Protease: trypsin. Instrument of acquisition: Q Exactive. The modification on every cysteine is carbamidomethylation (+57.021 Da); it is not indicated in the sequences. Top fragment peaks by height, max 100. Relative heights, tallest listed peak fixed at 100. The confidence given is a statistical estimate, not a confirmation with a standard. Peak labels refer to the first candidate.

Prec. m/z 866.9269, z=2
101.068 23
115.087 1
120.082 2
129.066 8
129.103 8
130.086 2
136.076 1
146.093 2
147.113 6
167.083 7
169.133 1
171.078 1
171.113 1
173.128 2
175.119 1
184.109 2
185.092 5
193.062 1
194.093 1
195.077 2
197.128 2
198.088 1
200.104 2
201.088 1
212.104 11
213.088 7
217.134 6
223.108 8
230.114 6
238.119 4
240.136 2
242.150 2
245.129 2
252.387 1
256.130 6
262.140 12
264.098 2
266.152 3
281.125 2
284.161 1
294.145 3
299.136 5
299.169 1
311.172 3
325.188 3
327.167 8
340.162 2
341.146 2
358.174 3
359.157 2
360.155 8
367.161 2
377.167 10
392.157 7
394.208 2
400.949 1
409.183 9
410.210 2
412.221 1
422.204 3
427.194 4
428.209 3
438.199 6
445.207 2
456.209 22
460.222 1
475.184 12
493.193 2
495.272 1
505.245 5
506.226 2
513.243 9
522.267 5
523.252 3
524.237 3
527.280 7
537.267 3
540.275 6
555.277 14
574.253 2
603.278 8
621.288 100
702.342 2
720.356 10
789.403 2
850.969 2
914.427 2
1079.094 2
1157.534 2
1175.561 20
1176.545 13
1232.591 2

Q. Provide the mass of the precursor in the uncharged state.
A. That works out to 1731.839 Da: (m/z − 1.00728) × 2.

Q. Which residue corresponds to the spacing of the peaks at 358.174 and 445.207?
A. The spacing of 87.033 matches serine (S), whose residue mass is 87.032.

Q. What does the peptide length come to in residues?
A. The peptide is 17 residues long.

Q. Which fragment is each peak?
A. y(1) 147.113 | y(2) 262.140 | y(3) 377.167 | y(4) 524.237 | y(5) 621.288 | y(6) 720.356 | y(11) 1175.561 | b(2) 129.066 | b(4) 358.174 | b(5) 445.207 | y(1)-H2O 129.103 | y(1)-NH3 130.086 | y(3)-H2O 359.157 | y(4)-H2O 506.226 | y(5)-H2O 603.278 | y(6)-H2O 702.342 | b(4)-H2O 340.162 | b(4)-NH3 341.146 | b(5)-H2O 427.194 | b(6)-H2O 540.275 | int(PS-H2O) 167.083 | int(VP-CO) 169.133 | int(PS) 185.092 | int(VP) 197.128 | int(AQ) 200.104 | int(AE) 201.088 | int(QT-H2O) 212.104 | int(PF-CO) 217.134 | int(QT) 230.114 | int(PSA-H2O) 238.119 | int(PF) 245.129 | int(PSA) 256.130 | int(PSAA) 327.167 | int(PFD) 360.155 | int(PSAAE) 456.209 | int(PFDD) 475.184 | int(PSAAEV) 555.277 | imm. F 120.082

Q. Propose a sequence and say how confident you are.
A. GAQTSIPSAAEVPFDDK (confidence 0.85); or GATQSIPSAAEVPFDDK (confidence 0.15)

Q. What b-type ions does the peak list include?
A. b2, b4 and b5.

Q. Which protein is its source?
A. Ribokinase (rbsK, A0AA87TEX2, Treponema medium), residues 286 to 302.

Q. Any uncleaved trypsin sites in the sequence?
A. There are none.

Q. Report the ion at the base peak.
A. It is y(5) at m/z 621.288: the last 5 residues (PFDDK), charge 1+.